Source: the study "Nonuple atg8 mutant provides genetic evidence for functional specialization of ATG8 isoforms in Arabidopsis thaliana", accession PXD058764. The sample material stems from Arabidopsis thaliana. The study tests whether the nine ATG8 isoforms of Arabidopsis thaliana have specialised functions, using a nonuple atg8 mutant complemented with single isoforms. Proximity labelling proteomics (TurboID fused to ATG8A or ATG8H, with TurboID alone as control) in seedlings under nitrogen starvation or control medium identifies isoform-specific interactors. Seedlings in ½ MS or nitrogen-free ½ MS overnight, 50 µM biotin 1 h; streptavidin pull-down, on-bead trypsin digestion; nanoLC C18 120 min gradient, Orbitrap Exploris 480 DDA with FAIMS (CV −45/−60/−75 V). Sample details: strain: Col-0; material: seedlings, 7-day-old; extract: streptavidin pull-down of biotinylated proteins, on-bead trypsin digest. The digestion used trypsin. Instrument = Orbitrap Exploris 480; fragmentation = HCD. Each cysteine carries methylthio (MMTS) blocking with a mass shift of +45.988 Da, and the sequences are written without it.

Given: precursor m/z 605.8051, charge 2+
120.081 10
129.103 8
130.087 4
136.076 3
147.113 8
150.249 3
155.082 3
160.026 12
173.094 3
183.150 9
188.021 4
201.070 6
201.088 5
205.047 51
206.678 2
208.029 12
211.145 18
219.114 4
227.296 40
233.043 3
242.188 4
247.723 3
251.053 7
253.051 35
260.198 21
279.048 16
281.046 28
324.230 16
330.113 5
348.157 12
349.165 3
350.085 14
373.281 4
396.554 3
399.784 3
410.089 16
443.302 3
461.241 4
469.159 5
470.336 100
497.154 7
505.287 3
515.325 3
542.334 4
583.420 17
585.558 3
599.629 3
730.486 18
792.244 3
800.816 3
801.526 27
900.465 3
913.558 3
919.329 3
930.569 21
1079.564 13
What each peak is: 120.081 = immonium F, 129.103 = y1-H2O, 130.087 = y1-NH3, 147.113 = y1, 173.094 = EA-CO internal, 183.150 = IP-CO internal, 201.088 = EA internal, 211.145 = IP internal, 219.114 = AF internal, 242.188 = y2-H2O, 251.053 = CE-CO internal, 253.051 = a2, 260.198 = y2, 279.048 = CE internal, 281.046 = b2, 324.230 = IPL internal, 348.157 = EAF internal, 350.085 = CEA internal, 373.281 = y3, 410.089 = b3, 461.241 = EAFI internal, 470.336 = y4, 497.154 = CEAF internal, 583.420 = y5, 730.486 = y6, 801.526 = y7, 930.569 = y8, 1079.564 = y9
Top candidate: MCEAFIPLLK
Est. probability: 99%
Lower-ranked matches: none close
PTMs: only the fixed ones; Elemental formula: C55H91N11O13S3; Error: -0.3 ppm; Matched intensity: 70%; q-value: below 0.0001; Observed mass: 1209.596 Da